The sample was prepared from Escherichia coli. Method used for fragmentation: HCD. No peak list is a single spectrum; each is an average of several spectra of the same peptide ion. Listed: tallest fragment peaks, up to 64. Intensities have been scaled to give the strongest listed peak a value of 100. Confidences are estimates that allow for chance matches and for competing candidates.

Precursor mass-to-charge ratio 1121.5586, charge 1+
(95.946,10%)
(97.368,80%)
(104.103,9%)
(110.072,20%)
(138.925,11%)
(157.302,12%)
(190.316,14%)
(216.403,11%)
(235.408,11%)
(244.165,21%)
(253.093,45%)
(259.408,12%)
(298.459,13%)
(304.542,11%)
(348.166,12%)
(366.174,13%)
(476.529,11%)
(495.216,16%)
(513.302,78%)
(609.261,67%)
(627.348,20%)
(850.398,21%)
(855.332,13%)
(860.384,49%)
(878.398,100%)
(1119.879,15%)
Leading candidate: HDLENPTAPK, very high
Modified residues: none; Elemental formula: C48H76N14O17; Theoretical neutral mass: 1120.5513 Da; Matched intensity: 65%; Backbone bonds with an ion: 5 of 9; Protein: D-mannonate oxidoreductase (uxuB, P39160); Residues: 150-159; Order taken from the database: H1-D2, P6-A8, P9-K10
Annotation:
(95.946,10%) "?"
(97.368,80%) "?"
(104.103,9%) "?"
(110.072,20%) "imm(H)"
(138.925,11%) "?"
(157.302,12%) "?"
(190.316,14%) "?"
(216.403,11%) "?"
(235.408,11%) "?"
(244.165,21%) "y(2)"
(253.093,45%) "b(2)"
(259.408,12%) "?"
(298.459,13%) "?"
(304.542,11%) "?"
(348.166,12%) "?"
(366.174,13%) "b(3)"
(476.529,11%) "?"
(495.216,16%) "b(4)"
(513.302,78%) "y(5)"
(609.261,67%) "b(5)"
(627.348,20%) "y(6)"
(850.398,21%) "a(8)"
(855.332,13%) "?"
(860.384,49%) "b(8)-H2O"
(878.398,100%) "b(8)"
(1119.879,15%) "?"